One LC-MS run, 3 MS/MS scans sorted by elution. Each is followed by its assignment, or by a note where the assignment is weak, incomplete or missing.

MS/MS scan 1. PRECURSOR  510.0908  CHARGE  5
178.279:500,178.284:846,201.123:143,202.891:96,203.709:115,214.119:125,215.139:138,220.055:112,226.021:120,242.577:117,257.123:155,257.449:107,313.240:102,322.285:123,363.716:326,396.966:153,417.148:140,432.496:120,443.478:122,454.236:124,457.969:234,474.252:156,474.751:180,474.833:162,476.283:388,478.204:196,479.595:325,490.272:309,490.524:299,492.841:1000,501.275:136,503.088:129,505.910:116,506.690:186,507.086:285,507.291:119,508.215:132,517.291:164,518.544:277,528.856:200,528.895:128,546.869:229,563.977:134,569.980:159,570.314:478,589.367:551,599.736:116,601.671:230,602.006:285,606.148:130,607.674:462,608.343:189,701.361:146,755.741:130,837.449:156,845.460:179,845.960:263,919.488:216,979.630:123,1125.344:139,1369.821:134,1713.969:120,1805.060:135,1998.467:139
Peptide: not identified

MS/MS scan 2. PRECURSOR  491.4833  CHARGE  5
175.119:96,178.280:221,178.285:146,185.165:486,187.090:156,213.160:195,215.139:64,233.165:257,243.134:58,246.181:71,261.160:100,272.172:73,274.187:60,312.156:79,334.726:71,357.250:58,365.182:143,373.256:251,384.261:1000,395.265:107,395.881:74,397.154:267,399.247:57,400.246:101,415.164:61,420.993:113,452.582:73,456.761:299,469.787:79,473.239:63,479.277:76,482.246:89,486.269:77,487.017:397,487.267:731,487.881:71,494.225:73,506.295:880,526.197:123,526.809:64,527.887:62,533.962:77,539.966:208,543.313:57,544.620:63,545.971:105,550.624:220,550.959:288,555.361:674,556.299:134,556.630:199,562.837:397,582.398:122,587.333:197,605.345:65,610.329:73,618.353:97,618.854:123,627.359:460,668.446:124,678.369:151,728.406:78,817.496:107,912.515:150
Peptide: no confident match

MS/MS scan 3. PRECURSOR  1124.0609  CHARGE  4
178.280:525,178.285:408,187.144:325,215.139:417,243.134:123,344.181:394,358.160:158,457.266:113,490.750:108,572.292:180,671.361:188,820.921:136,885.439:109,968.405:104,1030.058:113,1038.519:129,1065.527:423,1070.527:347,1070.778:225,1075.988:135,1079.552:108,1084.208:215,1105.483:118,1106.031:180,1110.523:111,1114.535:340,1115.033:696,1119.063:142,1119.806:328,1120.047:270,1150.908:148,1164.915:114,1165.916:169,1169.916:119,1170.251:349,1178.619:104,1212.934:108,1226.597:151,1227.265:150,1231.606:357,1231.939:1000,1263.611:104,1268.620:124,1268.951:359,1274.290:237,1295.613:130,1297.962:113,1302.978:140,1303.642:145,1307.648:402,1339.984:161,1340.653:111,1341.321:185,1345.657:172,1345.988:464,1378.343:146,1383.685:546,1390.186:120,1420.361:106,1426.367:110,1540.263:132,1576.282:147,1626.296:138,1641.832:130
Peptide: not identified

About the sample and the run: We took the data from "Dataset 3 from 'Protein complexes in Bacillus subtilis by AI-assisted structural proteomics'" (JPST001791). Source species: Bacillus subtilis subsp. subtilis str. 168. In-cell crosslinking mass spectrometry with the cleavable crosslinker DSSO was used to map protein-protein interactions in Bacillus subtilis. For this dataset the soluble proteome of crosslinked cells was separated by protein size exclusion chromatography into pools, each digested, with crosslinked peptides enriched and fractionated by cation exchange and peptide size exclusion chromatography before LC-MS; results were used to validate AlphaFold-Multimer models. The sample: strain: 168; material: cells, soluble proteome; treatment: in-cell crosslinking with DSSO; extract: crosslinked peptides enriched by cation exchange and size exclusion chromatography. Enzymatic digestion was performed using trypsin. Data were collected on Orbitrap Fusion Lumos.